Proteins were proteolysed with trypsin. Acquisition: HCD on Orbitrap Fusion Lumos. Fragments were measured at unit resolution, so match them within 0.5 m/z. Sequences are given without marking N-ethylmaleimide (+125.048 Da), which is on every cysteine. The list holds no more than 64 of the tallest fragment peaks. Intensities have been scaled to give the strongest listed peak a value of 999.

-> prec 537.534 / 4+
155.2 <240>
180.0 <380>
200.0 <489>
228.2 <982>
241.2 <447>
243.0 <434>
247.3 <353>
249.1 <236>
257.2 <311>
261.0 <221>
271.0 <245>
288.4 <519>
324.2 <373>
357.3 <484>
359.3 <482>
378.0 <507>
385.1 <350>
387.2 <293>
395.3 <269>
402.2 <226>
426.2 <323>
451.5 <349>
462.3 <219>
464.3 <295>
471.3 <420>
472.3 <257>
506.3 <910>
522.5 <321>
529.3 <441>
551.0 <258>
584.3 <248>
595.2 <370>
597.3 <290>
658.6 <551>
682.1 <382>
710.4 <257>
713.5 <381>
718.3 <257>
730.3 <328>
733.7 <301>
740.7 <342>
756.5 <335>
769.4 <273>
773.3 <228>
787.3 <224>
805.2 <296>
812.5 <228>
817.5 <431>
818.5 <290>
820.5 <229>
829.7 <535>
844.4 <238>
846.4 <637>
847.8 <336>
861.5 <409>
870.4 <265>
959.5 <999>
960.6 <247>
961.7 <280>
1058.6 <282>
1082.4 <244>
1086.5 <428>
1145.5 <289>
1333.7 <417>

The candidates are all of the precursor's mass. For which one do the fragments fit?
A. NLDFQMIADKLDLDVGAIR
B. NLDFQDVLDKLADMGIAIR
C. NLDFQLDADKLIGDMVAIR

B, i.e. NLDFQDVLDKLADMGIAIR. Matching b and y ions: 6 for A, 12 for B and 7 for C.

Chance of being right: 0.99
What each peak is: y9+ 959.5 | b2+ 228.2 | y8+ 846.4 | y12++ 658.6 | y15++ 829.7 | y2+ 288.4 | y3+ 359.3 | y5+ 529.3 | b10++ 595.2 | y15-H2O++ 820.5 | a4+ 462.3